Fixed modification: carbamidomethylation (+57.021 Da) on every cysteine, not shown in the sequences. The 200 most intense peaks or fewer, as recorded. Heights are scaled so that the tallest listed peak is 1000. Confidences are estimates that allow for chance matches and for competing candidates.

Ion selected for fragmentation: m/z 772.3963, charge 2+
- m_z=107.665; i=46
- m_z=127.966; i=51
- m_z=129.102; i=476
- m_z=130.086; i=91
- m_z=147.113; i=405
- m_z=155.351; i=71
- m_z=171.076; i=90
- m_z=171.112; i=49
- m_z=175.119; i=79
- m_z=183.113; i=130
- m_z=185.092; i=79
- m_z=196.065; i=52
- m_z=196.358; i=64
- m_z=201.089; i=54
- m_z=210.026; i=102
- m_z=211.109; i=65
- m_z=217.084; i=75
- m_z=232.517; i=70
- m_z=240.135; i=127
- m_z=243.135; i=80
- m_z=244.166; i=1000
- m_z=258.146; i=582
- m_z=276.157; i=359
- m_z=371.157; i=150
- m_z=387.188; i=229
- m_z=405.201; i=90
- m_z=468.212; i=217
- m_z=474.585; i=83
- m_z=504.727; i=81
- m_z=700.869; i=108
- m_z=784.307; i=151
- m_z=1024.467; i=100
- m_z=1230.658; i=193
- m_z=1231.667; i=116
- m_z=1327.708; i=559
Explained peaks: y1 +K (147.11) | y2 +E (276.16) | y3 +E (405.20) | y11 (1230.66) | y12 +P (1327.71) | b2 +TD (217.08) | y1-H2O (129.10) | y1-NH3 (130.09) | y2-H2O (258.15) | y3-H2O (387.19) | internal PS (185.09) | internal LE (243.14) | internal PSAD (371.16) | internal PPSAD (468.21) | y11 13C (1231.67)
Peptide: TDPPSADKTLLEEK - good
Modifications: none | Chemical formula: C66H110N16O26 | Mass error: +0.2 ppm | Intensity explained: 59% | Backbone bonds with an ion: 5 of 13 | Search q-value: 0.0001 | Taxon: Mus musculus | Residues whose order the peaks leave open: T1-D2, P4-L11

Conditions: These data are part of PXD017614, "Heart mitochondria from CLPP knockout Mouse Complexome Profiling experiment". Sample origin: Mus musculus. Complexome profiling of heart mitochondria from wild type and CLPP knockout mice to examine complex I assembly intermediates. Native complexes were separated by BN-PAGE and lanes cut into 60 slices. Recorded for this sample: material: heart mitochondria; extract: digitonin, BN-PAGE gel slices. Proteins were proteolysed with trypsin. The peptides were measured on Q Exactive. Fragments with a clear isotope pattern were recalculated as singly charged ions.